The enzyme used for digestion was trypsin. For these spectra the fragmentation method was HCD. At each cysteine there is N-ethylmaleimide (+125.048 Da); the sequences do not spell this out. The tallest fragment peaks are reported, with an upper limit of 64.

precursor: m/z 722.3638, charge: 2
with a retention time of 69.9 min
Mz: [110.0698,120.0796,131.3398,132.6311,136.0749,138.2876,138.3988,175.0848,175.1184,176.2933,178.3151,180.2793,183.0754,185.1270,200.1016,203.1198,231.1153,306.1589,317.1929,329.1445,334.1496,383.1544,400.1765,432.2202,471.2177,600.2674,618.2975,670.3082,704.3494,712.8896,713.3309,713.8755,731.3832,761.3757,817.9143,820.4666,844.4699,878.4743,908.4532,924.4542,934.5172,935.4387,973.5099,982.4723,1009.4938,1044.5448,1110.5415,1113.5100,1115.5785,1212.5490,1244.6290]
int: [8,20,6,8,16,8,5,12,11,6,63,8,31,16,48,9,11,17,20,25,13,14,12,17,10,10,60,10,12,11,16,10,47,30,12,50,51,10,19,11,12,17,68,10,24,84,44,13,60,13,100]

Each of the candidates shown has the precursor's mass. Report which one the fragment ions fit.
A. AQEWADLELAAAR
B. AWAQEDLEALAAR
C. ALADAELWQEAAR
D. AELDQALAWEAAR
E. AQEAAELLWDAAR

E
Looking at matched b and y ions, we get 6 for A, 3 for B, 3 for C, 2 for D and 15 for E.

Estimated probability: 99%
Assigned peaks:
175.1184,y(1)
183.0754,b(2)-NH3
200.1016,b(2)
317.1929,y(3)
329.1445,b(3)
383.1544,b(4)-NH3
400.1765,b(4)
432.2202,y(4)
471.2177,b(5)
600.2674,b(6)
618.2975,y(5)
731.3832,y(6)
844.4699,y(7)
973.5099,y(8)
1044.5448,y(9)
1115.5785,y(10)
1244.6290,y(11)